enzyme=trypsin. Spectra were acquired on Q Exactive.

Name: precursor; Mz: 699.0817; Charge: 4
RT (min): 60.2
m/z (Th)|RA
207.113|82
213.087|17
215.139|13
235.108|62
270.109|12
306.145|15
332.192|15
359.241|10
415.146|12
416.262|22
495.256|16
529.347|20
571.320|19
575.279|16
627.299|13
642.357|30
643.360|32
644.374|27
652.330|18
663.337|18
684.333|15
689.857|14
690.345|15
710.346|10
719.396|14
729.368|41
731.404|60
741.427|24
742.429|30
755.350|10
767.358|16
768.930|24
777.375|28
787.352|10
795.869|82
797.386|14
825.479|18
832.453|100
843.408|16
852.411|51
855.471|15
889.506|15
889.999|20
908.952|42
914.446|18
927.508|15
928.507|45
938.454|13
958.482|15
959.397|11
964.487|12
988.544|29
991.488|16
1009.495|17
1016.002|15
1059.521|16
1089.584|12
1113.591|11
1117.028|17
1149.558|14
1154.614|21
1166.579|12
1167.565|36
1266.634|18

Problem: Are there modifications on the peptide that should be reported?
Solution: No modification to report.

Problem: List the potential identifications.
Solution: AYATGPDSDVLIGDDFNKANPHYGQK
Conf.: almost certain

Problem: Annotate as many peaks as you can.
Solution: 332.192 = y3 +GQK | 495.256 = y4 +Y | 729.368 = y6 +PH | 843.408 = y7 +N | 914.446 = y8 +A | 652.330 = y11^2 +FNK | 767.358 = y13^2 +DD | 795.869 = y14^2 +G | 852.411 = y15^2 +I | 908.952 = y16^2 +L | 958.482 = y17^2 +V | 1016.002 = y18^2 +D | 1059.521 = y19^2 +S | 1117.028 = y20^2 +D | 777.375 = y21^3 +P | 235.108 = b2 +AY | 306.145 = b3 +A | 787.352 = y14-NH3^2 | 207.113 = a2 | 270.109 = internal GPD | 415.146 = internal PDSD | 627.299 = internal PDSDVL

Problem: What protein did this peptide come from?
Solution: Methanol dehydrogenase (LMG27198_46080, A0A9W6LUK1, Methylocystis echinoides), residues 225 to 250 (other genes whose proteins hold it: 2).

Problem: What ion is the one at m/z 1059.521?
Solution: The m/z 1059.521 peak is y19^2, meaning the last 19 residues (SDVLIGDDFNKANPHYGQK), charge 2+.